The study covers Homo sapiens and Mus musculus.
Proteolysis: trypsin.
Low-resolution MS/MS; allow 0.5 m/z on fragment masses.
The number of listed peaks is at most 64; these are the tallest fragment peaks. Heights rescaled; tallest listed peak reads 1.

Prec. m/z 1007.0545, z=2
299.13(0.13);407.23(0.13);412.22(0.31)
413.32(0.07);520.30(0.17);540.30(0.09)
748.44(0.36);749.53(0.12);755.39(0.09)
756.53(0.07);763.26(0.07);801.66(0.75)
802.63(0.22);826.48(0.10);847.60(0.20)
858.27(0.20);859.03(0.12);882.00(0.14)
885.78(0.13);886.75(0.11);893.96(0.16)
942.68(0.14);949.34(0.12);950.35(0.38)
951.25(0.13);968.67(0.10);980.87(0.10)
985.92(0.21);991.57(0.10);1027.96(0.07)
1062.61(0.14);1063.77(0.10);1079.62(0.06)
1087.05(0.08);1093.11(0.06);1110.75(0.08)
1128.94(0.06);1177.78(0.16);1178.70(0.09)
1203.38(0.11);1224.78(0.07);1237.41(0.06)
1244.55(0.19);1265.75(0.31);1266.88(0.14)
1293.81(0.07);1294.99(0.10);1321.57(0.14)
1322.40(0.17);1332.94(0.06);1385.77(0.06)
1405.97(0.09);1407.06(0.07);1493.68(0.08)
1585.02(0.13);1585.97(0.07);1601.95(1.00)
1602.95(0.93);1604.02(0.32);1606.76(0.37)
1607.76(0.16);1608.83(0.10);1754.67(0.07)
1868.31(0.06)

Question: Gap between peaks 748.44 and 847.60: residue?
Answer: The two peaks differ by 99.16; this matches valine (V), residue mass 99.07.

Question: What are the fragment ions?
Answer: 407.23 (y3), 520.30 (y4), 748.44 (y6), 847.60 (y7), 1062.61 (y9), 1177.78 (y10), 1405.97 (y12), 1601.95 (y14), 801.66 (y14^2), 858.27 (y15^2), 893.96 (y16^2), 950.35 (y17^2), 299.13 (b3), 412.22 (b4), 1265.75 (b12), 1493.68 (b14), 1606.76 (b15), 413.32 (b4 isotope), 749.53 (y6 isotope), 1063.77 (y9 isotope), 1178.70 (y10 isotope), 1266.88 (b12 isotope), 1407.06 (y12 isotope), 1602.95 (y14 isotope), 1607.76 (b15 isotope)

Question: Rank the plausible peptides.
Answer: [+43.0058]-AIAIPVDLDSQVNNLFLK (0.90)

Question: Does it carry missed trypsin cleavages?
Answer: None.

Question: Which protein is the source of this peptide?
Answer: Inositol 1,4,5-trisphosphate-gated calcium channel ITPR1 (ITPR1, Q14643, Homo sapiens), residues 1557 to 1574; the same sequence is also encoded elsewhere (other genes: 1).

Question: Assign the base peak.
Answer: Ion y14 is the peak at m/z 1601.95: the last 14 residues (PVDLDSQVNNLFLK), charge 1+.

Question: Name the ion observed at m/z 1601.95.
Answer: mz=1601.95; ion=y14; description=the last 14 residues (PVDLDSQVNNLFLK), charge 1+